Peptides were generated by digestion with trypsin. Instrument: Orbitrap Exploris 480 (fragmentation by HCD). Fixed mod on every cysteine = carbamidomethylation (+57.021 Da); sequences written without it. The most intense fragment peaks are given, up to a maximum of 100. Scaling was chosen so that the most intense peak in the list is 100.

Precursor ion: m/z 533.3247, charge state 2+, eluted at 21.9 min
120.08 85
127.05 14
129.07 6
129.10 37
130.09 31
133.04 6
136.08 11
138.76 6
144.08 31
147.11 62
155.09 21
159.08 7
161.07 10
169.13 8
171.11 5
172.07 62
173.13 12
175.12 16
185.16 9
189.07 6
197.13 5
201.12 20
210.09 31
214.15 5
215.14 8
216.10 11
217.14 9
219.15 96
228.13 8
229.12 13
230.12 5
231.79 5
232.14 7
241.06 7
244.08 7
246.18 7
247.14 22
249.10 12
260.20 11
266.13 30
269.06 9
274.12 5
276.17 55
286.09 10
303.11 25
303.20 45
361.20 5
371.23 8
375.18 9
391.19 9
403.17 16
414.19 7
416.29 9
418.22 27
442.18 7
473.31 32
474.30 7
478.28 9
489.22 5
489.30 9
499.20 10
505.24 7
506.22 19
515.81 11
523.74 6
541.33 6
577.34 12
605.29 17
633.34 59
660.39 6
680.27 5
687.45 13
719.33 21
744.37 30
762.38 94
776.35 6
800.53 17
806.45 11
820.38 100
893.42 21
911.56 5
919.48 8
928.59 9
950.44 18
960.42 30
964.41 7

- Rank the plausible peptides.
  HQLVVTQLK
Estimated confidence: near certain, 99%
Competing matches: none found

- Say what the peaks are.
  147.11 y1; 129.10 y1-H2O; 130.09 y1-NH3; 266.13 b2; 800.53 y7; 687.45 y6; 577.34 b5; 249.10 b2-NH3; 260.20 y2; 806.45 b7; 928.59 y8; 489.30 y4; 478.28 b4; 371.23 y3-NH3; 660.39 b6-H2O; 361.20 b3-H2O; 911.56 y8-NH3
Likely interfering peptide: NGMECGIGVK [z=2] - 172.07 b2; 246.18 y2; 303.11 b3; 303.20 y3; 416.29 y4; 473.31 y5; 633.34 y6; 762.38 y7; 893.42 y8; 950.44 y9